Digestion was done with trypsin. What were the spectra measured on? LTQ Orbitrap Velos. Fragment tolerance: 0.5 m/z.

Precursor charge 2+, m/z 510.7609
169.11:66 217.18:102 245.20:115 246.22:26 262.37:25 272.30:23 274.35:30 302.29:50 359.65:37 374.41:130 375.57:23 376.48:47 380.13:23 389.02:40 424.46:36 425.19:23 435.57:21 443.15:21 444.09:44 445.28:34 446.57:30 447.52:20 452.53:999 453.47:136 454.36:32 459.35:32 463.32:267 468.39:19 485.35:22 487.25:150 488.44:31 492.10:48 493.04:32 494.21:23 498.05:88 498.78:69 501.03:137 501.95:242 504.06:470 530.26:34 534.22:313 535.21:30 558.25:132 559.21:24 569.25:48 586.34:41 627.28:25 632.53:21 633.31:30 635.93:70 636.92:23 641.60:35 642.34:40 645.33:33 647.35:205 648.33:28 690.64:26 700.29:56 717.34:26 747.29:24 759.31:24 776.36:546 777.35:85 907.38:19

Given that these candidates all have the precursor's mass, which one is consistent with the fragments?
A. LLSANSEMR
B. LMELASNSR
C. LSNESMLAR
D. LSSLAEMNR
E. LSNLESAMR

It is B, LMELASNSR. The number of matched b and y ions is 5 for A, 15 for B, 6 for C, 2 for D and 2 for E.

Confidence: confident, 99%
Labelled peaks: 217.18 a2 | 245.20 b2 | 463.32 y4 | 487.25 b4 | 488.44 b4 13C | 501.95 parent-H2O++ | 530.26 a5 | 534.22 y5 | 535.21 y5 13C | 558.25 b5 | 559.21 b5 13C | 627.28 b6-H2O | 645.33 b6 | 647.35 y6 | 648.33 y6 13C | 776.36 y7 | 777.35 y7 13C | 907.38 y8